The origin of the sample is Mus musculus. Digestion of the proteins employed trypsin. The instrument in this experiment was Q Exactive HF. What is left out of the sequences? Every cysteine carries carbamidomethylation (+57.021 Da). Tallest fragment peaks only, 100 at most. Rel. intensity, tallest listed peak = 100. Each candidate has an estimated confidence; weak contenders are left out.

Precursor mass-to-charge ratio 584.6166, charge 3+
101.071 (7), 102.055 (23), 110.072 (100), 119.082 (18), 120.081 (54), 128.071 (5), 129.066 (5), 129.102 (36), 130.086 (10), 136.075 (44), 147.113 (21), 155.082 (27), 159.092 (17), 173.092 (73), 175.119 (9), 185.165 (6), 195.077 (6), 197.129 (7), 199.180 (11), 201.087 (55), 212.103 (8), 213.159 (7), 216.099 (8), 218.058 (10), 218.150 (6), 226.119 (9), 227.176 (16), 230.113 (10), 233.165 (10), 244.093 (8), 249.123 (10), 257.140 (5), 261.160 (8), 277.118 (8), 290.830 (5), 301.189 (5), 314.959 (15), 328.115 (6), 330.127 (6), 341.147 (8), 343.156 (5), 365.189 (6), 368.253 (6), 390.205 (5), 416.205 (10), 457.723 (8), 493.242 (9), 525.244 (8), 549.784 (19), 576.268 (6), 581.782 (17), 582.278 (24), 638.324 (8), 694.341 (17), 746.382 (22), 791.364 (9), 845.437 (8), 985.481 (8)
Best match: AEEFILAM(ox)HLTDM(ox)AK
Confidence in the match: secure
Mods: oxidation on M8 and oxidation on M13
Elemental formula: C76H122N18O25S2
Monoisotopic mass: 1750.8270 Da
Error: +0.6 ppm
Matched intensity: 65%
Bond coverage: 10 of 14
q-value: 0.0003
Stretches of unproven order: A1-E2, A7-M8, L10-D12
Fragment annotation: H immonium at 110.072; a2 at 173.092; b2 at 201.087; F immonium at 120.081; y1-H2O at 129.102; y10++ M+1 at 582.278; E immonium at 102.055; y1 at 147.113; y10-CH4SO++ at 549.784; y10++ at 581.782; y6 at 694.341; internal IL at 227.176; internal IL-CO at 199.180; internal FI-CO at 233.165; internal EF-CO at 249.123; y7++ at 416.205; y1-NH3 at 130.086; y9-CH4SO++ at 493.242; y9++ at 525.244; y9-CH4SO at 985.481; internal EF at 277.118; y11++ at 638.324; internal FI at 261.160; b3 at 330.127; y2 at 218.150; y3 at 365.189; internal EFI at 390.205; y3-CH4SO at 301.189